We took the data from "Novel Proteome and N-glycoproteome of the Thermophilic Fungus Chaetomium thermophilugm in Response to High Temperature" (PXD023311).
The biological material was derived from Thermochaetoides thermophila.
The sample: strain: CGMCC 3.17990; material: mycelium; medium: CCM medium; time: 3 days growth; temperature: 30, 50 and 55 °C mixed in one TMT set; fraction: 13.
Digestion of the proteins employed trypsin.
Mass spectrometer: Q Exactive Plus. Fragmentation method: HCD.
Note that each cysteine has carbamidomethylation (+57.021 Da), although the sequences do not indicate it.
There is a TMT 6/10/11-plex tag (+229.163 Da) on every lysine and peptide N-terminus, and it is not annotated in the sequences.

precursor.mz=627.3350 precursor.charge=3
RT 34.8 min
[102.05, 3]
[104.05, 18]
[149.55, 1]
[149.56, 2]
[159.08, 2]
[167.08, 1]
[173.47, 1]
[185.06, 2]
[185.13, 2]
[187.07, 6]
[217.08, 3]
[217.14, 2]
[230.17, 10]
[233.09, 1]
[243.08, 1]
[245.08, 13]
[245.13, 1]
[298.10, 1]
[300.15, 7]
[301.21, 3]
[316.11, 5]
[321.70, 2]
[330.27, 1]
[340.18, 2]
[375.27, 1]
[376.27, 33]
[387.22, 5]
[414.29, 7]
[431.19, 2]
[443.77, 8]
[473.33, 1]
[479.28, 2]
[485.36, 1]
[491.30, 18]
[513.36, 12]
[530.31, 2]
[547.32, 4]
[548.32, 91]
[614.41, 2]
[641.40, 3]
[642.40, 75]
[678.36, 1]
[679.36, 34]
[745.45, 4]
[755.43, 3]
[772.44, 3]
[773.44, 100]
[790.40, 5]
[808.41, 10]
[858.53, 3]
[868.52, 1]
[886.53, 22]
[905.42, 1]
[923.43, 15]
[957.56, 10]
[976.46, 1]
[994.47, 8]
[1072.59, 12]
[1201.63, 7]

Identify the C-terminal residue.
Lysine, symbol K.

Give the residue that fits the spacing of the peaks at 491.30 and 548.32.
The spacing comes out at 57.02. That corresponds to glycine (G), residue mass 57.02.

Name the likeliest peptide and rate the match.
ALVEMLADEMGDK
Confidence in the match: 0.99

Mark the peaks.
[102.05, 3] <immonium E>
[104.05, 18] <immonium M>
[149.55, 1] <unassigned>
[149.56, 2] <unassigned>
[159.08, 2] <int(AD-CO)>
[167.08, 1] <unassigned>
[173.47, 1] <unassigned>
[185.06, 2] <unassigned>
[185.13, 2] <int(LA)>
[187.07, 6] <int(AD)>
[217.08, 3] <int(DE-CO)>
[217.14, 2] <int(ML-CO)>
[230.17, 10] <cleaved tag>
[233.09, 1] <unassigned>
[243.08, 1] <unassigned>
[245.08, 13] <int(DE)>
[245.13, 1] <int(ML)>
[298.10, 1] <int(ADE-H2O)>
[300.15, 7] <int(LAD)>
[301.21, 3] <b(1)>
[316.11, 5] <int(ADE)>
[321.70, 2] <unassigned>
[330.27, 1] <unassigned>
[340.18, 2] <y(4) 2+>
[375.27, 1] <unassigned>
[376.27, 33] <y(1)>
[387.22, 5] <unassigned>
[414.29, 7] <b(2)>
[431.19, 2] <int(MLAD)>
[443.77, 8] <unassigned>
[473.33, 1] <unassigned>
[479.28, 2] <unassigned>
[485.36, 1] <a(3)>
[491.30, 18] <y(2)>
[513.36, 12] <b(3)>
[530.31, 2] <y(3)-H2O>
[547.32, 4] <unassigned>
[548.32, 91] <y(3)>
[614.41, 2] <a(4)>
[641.40, 3] <unassigned>
[642.40, 75] <b(4)>
[678.36, 1] <unassigned>
[679.36, 34] <y(4)>
[745.45, 4] <a(5)>
[755.43, 3] <b(5)-H2O>
[772.44, 3] <unassigned>
[773.44, 100] <b(5)>
[790.40, 5] <y(12) 2+>
[808.41, 10] <y(5)>
[858.53, 3] <a(6)>
[868.52, 1] <b(6)-H2O>
[886.53, 22] <b(6)>
[905.42, 1] <y(6)-H2O>
[923.43, 15] <y(6)>
[957.56, 10] <b(7)>
[976.46, 1] <y(7)-H2O>
[994.47, 8] <y(7)>
[1072.59, 12] <b(8)>
[1201.63, 7] <b(9)>

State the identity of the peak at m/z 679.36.
m/z 679.36 is labelled y(4), which refers to the last 4 residues (MGDK), charge 1+.